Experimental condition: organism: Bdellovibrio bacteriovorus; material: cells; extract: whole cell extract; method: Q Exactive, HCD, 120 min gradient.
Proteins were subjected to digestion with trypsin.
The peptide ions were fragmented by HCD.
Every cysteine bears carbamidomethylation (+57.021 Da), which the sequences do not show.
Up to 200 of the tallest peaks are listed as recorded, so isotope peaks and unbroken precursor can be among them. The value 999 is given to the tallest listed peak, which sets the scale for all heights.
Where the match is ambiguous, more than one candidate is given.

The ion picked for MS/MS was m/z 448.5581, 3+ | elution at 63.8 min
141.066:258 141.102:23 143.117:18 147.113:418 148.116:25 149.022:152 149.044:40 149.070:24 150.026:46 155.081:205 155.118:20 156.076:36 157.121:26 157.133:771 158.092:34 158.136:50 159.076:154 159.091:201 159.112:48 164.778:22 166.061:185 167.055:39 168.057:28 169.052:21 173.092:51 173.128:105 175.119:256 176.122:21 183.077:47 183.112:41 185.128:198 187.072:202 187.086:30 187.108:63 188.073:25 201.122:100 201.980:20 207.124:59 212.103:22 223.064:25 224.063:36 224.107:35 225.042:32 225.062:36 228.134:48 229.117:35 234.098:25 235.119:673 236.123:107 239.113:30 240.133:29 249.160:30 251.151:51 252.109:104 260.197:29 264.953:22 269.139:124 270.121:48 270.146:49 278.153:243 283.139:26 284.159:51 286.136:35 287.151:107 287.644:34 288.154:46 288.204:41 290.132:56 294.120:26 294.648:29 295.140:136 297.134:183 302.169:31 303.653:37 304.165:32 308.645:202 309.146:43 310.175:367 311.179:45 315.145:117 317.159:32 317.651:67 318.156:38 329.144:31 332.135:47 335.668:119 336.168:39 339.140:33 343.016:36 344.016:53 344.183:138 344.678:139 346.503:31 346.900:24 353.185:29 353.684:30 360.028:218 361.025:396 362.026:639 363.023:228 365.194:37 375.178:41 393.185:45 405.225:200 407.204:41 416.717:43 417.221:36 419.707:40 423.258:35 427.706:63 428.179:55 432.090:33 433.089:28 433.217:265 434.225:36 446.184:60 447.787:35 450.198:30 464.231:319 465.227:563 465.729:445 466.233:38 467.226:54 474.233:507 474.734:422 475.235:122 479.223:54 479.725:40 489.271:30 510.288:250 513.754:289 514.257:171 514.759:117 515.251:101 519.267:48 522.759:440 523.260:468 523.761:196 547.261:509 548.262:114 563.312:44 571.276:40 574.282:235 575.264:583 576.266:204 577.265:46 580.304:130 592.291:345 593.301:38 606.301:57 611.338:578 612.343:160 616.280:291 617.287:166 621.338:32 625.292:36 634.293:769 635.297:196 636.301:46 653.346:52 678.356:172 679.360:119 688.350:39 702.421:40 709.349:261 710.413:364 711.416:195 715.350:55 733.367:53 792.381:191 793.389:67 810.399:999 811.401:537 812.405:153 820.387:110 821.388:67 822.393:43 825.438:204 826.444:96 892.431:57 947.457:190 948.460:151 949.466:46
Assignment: ALDPHTELYER 99%
Molecular formula: C59H90N16O20 | Theoretical neutral mass: 1342.6517 Da | Mass error: +0.6 ppm | Share of listed intensity explained: 33% | Cleavages seen: 8 of 10 | Source protein: Uncharacterized protein (B9G79_07445, A0A1Z3N7K0) | Residues: 82-92 | Precursor neutral mass: 1342.652 Da | Order taken from the database: A1-L2, Y9-E10
Interpreted peaks: 157.133 a2, 158.092 y1-NH3, 158.136 a2+i, 175.119 y1, 176.122 y1+i, 185.128 b2, 318.156 int. PHT-H2O, 336.168 int. PHT, 344.183 int. TEL, 450.198 y3-NH3, 465.227 y7-H2O^2, 465.729 y7-H2O^2+i, 466.233 y7-H2O^2+2i, 467.226 y3, 474.233 y7^2, 474.734 y7^2+i, 475.235 y7^2+2i, 513.754 y8-H2O^2, 514.257 y8-H2O^2+i, 514.759 y8-H2O^2+2i, 522.759 y8^2, 523.260 y8^2+i, 523.761 y8^2+2i, 580.304 y4, 709.349 y5, 792.381 y6-H2O, 793.389 y6-H2O+i, 810.399 y6, 811.401 y6+i, 812.405 y6+2i, 947.457 y7, 948.460 y7+i, 949.466 y7+2i